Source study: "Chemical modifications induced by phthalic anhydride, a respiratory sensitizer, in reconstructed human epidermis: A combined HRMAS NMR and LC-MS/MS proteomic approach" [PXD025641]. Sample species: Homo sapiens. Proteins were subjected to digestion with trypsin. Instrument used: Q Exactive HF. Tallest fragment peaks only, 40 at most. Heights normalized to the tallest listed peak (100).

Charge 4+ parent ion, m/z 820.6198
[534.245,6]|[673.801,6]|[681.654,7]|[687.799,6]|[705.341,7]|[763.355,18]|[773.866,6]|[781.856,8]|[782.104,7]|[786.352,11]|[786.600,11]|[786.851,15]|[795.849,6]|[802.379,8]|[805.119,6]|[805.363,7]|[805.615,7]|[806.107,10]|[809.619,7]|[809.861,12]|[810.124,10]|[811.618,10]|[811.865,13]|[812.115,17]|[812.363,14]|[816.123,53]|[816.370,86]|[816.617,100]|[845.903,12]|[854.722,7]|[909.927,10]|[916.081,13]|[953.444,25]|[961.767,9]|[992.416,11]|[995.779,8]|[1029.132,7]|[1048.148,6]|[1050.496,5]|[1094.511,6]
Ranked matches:
#1 HGTTHGQTGDTSGHSQSGHGQSTQSGSSTTGRR (confidence 90%)
PTMs: none
Formula: C125H199N51O54
Backbone bonds with an ion: 13 of 32
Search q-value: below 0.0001
Precursor neutral mass: 3278.450 Da
Residues the ladder does not order: G6-D10, T11-S12, G20-R33
Annotated peaks: b5 534.245 | y20(3+) 681.654 | b14(2+) 687.799 | y14(2+) 705.341 | y23(3+) 763.355 | y15(2+) 773.866 | b16-18(2+) 786.352 | b16-18(2+) 13C 786.851 | y16(2+) 802.379 | p-18(4+) 816.123 | p-17(4+) 816.370 | p-17(4+) 13C 816.617 | y17(2+) 845.903 | y18(2+) 909.927 | y28(3+) 916.081 | y19(2+) 953.444 | y29(3+) 961.767 | b10 992.416 | y31(3+) 1029.132 | y32(3+) 1048.148 | y21(2+) 1050.496